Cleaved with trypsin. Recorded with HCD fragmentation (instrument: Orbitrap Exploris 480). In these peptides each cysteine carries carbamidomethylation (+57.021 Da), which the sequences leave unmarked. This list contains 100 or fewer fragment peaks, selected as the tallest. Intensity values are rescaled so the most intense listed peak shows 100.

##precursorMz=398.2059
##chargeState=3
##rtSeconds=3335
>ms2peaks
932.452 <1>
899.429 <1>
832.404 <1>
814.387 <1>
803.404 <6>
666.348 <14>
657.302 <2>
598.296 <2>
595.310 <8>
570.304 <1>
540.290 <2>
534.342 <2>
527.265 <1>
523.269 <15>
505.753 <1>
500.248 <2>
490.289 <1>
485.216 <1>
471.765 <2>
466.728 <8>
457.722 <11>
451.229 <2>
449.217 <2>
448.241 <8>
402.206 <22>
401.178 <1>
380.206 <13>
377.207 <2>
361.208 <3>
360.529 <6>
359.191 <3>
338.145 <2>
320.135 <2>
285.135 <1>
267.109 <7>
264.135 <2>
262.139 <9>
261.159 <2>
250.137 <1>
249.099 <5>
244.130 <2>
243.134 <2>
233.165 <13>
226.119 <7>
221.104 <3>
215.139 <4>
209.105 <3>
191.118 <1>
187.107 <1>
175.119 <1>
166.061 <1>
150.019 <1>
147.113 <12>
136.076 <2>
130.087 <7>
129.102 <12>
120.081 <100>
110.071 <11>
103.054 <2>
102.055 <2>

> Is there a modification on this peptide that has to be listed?
No modifications to list.

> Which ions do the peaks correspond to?
147.113 y1 +K
262.139 y2 +D
361.208 y3 +V
448.241 y4 +S
595.310 y5 +F
666.348 y6 +A
803.404 y7 +H
402.206 y7^2
932.452 y8 +E
466.728 y8^2
523.269 y9^2 +L
261.159 b2 +FL
527.265 b4 +EH
264.135 b4^2
598.296 b5 +A
832.404 b7 +FS
129.102 y1-H2O
130.087 y1-NH3
244.130 y2-H2O
457.722 y8-H2O^2
814.387 b7-H2O
233.165 a2
570.304 a5
187.107 int. SV
209.105 int. HA
215.139 int. LE-CO
243.134 int. LE
249.099 int. EH-H2O
267.109 int. EH
320.135 int. EHA-H2O
338.145 int. EHA
451.229 int. LEHA
485.216 int. EHAF
102.055 imm(E)
110.071 imm(H)
120.081 imm(F)

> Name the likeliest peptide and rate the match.
* FLEHAFSVDK (confidence 99%)

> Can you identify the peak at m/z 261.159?
Peak m/z 261.159 -> b2: the first 2 residues (FL), charge 1+.

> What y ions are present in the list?
y1, y2, y3, y4, y5, y6, y7, y8 and y9.

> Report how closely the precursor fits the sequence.
The theoretical m/z is 398.2048, which gives an error of +2.9 ppm.